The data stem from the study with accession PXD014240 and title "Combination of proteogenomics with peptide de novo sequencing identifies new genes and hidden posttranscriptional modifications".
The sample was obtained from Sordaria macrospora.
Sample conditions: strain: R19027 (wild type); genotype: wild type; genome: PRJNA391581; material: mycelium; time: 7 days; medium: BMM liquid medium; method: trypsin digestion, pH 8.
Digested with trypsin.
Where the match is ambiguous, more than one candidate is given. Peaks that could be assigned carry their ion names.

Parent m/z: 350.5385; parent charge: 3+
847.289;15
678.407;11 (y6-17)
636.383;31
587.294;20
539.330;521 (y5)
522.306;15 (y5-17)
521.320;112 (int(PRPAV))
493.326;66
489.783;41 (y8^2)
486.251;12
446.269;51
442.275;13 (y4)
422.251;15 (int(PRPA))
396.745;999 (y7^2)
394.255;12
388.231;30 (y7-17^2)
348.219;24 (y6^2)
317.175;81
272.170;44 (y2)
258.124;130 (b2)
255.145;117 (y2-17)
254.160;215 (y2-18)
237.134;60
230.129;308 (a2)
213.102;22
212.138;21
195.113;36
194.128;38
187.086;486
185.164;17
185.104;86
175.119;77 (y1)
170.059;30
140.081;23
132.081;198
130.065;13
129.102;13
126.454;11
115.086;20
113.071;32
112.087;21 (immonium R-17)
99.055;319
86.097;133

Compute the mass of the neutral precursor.
Taking the proton mass 1.00728 off the m/z and then multiplying by 3 gives 1048.594 Da.

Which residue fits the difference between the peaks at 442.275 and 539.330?
gap=97.055; residue=proline (P); residue mass=97.053

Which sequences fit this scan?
{"AWPRPAVPR": 0.99}

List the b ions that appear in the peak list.
b2.

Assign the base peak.
The signal at m/z 396.745 corresponds to y7^2, namely the last 7 residues (PRPAVPR), charge 2+.